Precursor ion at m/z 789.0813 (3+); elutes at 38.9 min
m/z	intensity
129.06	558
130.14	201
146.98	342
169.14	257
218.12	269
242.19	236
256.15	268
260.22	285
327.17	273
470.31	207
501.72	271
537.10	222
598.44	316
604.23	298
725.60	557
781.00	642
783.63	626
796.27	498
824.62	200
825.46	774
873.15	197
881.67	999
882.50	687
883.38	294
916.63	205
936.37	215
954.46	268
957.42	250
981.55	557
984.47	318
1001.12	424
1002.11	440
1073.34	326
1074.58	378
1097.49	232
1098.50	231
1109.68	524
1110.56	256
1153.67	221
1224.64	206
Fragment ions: 129.06 [a1 or y1-H2O], 146.98 [y1], 218.12 [y2], 604.23 [y6], 725.60 [b13++], 824.62 [b15++], 881.67 [b16++], 916.63 [y9], 984.47 [b9], 1001.12 [b19++], 1074.58 [b20++], 1097.49 [b10]
Best match: REVEAQAEALQSHQALPAAFAK, 0.90
Calculated mass: 2364.2186 Da
Intensity explained: 33%
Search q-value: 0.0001
Protein: 26S proteasome non-ATPase regulatory subunit 9 (psmd9.L, Q6GLK7)
Residues: 102-123
Precursor neutral mass: 2364.222 Da
Residues whose order the peaks leave open: R1-A9, Q11-H13, Q14-A15, P17-A19

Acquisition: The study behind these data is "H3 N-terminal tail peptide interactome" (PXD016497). Origin (species): Xenopus laevis. Experimental condition: material: egg extract; extract: biotinylated H3.3 N-terminal tail peptide pull-down, streptavidin beads. Digestion enzyme: trypsin. Spectra were acquired by HCD fragmentation; the instrument was Orbitrap Fusion. Fragments were measured at unit resolution, so match them within 0.5 m/z.